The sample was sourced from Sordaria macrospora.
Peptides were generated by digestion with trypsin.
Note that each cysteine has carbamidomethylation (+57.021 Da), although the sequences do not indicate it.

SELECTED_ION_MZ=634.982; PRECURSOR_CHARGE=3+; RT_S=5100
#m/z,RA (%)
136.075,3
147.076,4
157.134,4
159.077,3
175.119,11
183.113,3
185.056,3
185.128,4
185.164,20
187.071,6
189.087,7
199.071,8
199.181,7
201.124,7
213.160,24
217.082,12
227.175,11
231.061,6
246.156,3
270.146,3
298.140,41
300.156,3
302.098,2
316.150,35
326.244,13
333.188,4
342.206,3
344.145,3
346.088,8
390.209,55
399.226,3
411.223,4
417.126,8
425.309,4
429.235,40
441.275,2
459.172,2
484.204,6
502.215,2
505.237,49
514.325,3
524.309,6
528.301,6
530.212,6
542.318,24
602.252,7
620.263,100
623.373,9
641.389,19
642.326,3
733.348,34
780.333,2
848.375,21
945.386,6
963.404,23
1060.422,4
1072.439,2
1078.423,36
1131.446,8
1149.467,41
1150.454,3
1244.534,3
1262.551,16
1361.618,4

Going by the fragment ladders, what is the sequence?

The precursor is at m/z 634.982, its charge is 3+, and its neutral mass is 1901.924 Da.

For the y series, read from the C-terminus and start from water plus a proton (19.018):
y1 175.119: +156.101 = R
y2 246.156: +71.037 = A
y3 333.188: +87.032 = S
y4 390.209: +57.021 = G
y5 505.237: +115.028 = D
y6 620.263: +115.026 = D
y7 733.348: +113.085 = L/I
y8 848.375: +115.027 = D
y9 963.404: +115.029 = D
y10 1078.423: +115.019 = D
y11 1149.467: +71.044 = A
y12 1262.551: +113.084 = L/I
y13 1361.618: +99.067 = V
MH+ minus the last y ion: 541.31 = an unresolved gap

b-ion ladder, read starting at the N-terminus, from a single proton (1.007):
b2 217.082: +216.075 = a gap that fits D + T, or E + S (order open)
b3 316.150: +99.068 = V
b4 429.235: +113.085 = L/I
b5 542.318: +113.083 = L/I
b6 641.389: +99.071 = V

Putting the steps together: (216.075 Da)VLLVLADDDLDDGSAR. This is not a full sequence. L is written for L/I.

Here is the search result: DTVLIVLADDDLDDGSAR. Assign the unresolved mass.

DT weighs 216.075, for the gap of 216.075.
The peptide's calculated mass is 1901.922 Da.

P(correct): 0.99
Fragment matches: y(1)+ 175.119; y(2)+ 246.156; y(3)+ 333.188; y(4)+ 390.209; y(5)+ 505.237; y(6)+ 620.263; y(7)+ 733.348; y(8)+ 848.375; y(9)+ 963.404; y(10)+ 1078.423; y(11)+ 1149.467; y(12)+ 1262.551; y(13)+ 1361.618; b(2)+ 217.082; b(3)+ 316.150; b(4)+ 429.235; b(5)+ 542.318; b(6)+ 641.389; y(6)-H2O+ 602.252; y(9)-H2O+ 945.386; y(10)-H2O+ 1060.422; y(11)-H2O+ 1131.446; y(12)-H2O+ 1244.534; b(2)-H2O+ 199.071; b(3)-H2O+ 298.140; b(4)-H2O+ 411.223; b(5)-H2O+ 524.309; b(6)-H2O+ 623.373; a(2)+ 189.087; a(5)+ 514.325; internal-LA-CO 157.134; internal-SA 159.077; internal-TV-H2O 183.113; internal-LA 185.128; internal-VL-CO 185.164; internal-AD 187.071; internal-LI-CO 199.181; internal-TV 201.124; internal-VL 213.160; internal-LI 227.175; internal-DD 231.061; internal-LAD 300.156; internal-ADD 302.098; internal-VLI 326.244; internal-DDL 344.145; internal-DDD 346.088; internal-VLAD 399.226; internal-ADDD 417.126; internal-VLIV 425.309; internal-DDDL 459.172